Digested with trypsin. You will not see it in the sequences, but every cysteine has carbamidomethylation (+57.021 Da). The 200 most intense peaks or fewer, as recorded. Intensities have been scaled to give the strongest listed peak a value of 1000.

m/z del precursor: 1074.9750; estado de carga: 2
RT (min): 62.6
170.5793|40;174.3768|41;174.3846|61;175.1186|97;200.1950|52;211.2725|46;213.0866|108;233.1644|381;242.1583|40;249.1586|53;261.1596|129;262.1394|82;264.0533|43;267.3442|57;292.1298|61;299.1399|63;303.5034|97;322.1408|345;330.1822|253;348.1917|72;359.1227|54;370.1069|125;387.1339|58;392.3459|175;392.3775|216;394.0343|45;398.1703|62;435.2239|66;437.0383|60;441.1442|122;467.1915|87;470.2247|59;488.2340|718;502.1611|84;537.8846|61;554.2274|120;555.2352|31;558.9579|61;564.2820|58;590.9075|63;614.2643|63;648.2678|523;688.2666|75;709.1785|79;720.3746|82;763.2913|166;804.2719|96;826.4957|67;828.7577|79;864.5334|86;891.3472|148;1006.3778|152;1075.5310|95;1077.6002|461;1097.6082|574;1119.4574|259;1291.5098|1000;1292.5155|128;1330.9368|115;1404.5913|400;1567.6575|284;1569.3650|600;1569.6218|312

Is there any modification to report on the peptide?
No reportable modification.

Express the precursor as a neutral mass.
M = (m/z − 1.00728) × 2 = 2147.935 Da.

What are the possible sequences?
FLSAYYIGDLDQDCPEDK
Posterior probability: 99%
Alternative assignments: none

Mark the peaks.
1291.51 y11 | 488.23 y4 | 648.27 y5 | 1404.59 y12 | 233.16 a2 | 322.14 int SAY | 1567.66 y13 | 1119.46 y9 | 330.18 b3-H2O | 763.29 y6 | 1006.38 y8 | 891.35 y7 | 261.16 b2 | 1292.52 y11 M+1 | 502.16 int DCPE | 262.14 y2 | 348.19 b3 | 435.22 int LSAY | 398.17 int AYY | 470.22 y4-H2O | 564.28 b5-H2O | 387.13 int CPE

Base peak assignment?
The peak at m/z 1291.5098 is assigned to y11, which represents the last 11 residues (GDLDQDCPEDK), charge 1+.